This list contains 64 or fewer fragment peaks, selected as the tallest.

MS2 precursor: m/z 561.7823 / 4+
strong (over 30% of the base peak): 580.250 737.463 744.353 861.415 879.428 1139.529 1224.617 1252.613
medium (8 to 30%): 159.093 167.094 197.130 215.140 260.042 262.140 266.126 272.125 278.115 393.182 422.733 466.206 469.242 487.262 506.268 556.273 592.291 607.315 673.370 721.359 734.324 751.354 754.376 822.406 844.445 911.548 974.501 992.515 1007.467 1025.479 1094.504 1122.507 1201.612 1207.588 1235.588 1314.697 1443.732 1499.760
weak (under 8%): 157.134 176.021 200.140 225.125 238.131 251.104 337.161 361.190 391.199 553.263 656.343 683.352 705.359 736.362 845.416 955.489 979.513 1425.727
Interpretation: [Carbamidomethyl]-HAAENPGKYNILGTNTIMDK - 0.55; H[Carbamidomethyl]AAENPGKYNILGTNTIMDK - 0.20; something else - 0.25
These differ only in where the modification sits.
Neutral mass: 2243.100 Da
Identified fragments (best match):
| m/z | ion |
|---|---|
| 879.43 | y8+ |
| 1139.53 | b10+ |
| 861.42 | y8-H2O+ |
| 580.25 | b5+ |
| 1252.61 | b11+ |
| 1224.62 | a11+ |
| 1122.51 | b10-NH3+ |
| 673.37 | int PGKYNI |
| 734.32 | b7+ |
| 393.18 | y3+ |
| 1235.59 | b11-NH3+ |
| 466.21 | b4+ |
| 992.52 | y9+ |
| 607.32 | y5+ |
| 266.13 | b2+ |
| 974.50 | y9-H2O+ |
| 721.36 | y6+ |
| 167.09 | a1+ |
| 215.14 | int TI |
| 262.14 | y2+ |
| 506.27 | y4+ |
| 197.13 | int TI-H2O |
| 272.13 | int AAE |
| 822.41 | y7+ |
| 1025.48 | b9+ |
| 1007.47 | b9-H2O+ |
| 278.12 | int YN |
| 683.35 | b12++ |
| 337.16 | b3+ |
| 238.13 | a2+ |
| 391.20 | int YNI |

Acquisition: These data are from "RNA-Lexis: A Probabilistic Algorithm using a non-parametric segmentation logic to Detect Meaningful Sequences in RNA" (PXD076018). The sample originates from Homo sapiens. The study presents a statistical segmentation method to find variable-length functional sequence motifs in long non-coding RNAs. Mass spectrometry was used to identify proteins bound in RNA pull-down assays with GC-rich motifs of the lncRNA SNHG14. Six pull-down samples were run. The protease used was trypsin. The instrument was Orbitrap Exploris 480. Note that fragments of known charge are reported as if singly charged.